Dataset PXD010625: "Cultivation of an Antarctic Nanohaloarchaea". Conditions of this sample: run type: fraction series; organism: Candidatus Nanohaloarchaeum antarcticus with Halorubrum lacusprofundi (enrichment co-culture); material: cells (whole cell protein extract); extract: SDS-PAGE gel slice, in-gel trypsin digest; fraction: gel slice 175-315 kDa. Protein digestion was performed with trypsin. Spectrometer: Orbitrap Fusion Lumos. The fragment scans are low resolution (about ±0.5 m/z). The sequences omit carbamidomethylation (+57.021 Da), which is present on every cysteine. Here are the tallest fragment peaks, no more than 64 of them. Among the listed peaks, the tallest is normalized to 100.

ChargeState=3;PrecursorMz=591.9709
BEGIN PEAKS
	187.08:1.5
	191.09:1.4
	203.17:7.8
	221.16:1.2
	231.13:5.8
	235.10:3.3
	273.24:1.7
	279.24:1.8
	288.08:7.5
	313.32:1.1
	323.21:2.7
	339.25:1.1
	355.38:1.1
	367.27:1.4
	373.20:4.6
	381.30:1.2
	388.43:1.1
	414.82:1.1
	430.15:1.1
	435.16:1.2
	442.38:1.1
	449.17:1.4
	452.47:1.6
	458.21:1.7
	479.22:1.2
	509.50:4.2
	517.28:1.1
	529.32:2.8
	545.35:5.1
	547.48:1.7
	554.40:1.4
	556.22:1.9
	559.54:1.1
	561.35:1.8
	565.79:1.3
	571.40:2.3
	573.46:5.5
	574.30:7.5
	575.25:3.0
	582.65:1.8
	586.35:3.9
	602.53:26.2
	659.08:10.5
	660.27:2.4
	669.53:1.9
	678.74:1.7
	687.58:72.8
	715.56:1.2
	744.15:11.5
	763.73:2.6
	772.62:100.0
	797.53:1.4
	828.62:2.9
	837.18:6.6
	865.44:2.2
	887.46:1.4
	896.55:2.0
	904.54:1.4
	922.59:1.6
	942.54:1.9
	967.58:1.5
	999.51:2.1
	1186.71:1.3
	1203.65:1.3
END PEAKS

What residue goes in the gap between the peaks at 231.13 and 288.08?
A residue mass of 57.02, that of glycine (G), matches the observed gap of 56.95.

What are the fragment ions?
- 545.35: y4
- 602.53: y10(2+)
- 659.08: y11(2+) +I
- 687.58: y12(2+) +G
- 744.15: y13(2+) +I
- 772.62: y14(2+) +G
- 837.18: y15(2+) +E
- 231.13: b2 +TE
- 288.08: b3 +G
- 571.40: b6 +IGI
- 999.51: b10
- 203.17: a2
- 373.20: a4

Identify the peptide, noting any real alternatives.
{"TEGIGIGEIEDDLRTR": 0.99}

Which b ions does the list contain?
b2, b3, b6 and b10.